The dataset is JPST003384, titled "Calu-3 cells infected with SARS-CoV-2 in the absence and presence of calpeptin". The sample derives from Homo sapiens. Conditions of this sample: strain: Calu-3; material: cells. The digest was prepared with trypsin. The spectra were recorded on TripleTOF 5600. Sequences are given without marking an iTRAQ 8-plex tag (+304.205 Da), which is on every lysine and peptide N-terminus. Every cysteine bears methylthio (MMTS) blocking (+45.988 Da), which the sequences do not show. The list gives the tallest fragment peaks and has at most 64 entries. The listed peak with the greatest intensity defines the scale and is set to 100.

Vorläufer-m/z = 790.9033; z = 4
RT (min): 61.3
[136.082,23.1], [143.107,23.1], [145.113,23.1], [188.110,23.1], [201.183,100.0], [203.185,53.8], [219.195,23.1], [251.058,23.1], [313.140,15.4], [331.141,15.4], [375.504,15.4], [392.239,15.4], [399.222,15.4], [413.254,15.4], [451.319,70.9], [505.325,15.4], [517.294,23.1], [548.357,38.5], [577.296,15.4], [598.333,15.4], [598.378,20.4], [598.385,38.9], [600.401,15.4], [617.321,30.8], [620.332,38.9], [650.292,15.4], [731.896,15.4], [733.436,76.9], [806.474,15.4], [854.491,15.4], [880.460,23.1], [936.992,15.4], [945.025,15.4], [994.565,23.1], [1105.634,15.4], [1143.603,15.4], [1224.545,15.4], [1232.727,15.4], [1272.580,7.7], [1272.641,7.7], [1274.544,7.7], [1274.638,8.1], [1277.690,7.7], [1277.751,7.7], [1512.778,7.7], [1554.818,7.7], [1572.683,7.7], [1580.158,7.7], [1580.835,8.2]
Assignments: y1 (451.319), y2 (598.385), y13²⁺ (945.025), b1 (392.239), b2 (505.325), b4 (733.436), b6 (994.565), b8 (1272.580)
Ranked matches:
1) SLDLFNCEVTNLNDYRESVFK	fairly confident
Chemical formula: C125[13C]14H218N34[15N]2O43S2
Species: Homo sapiens
Precursor neutral mass: 3159.584 Da
Residues whose order the peaks leave open: D3-L4, F5-N6, C7-E8, V9-V19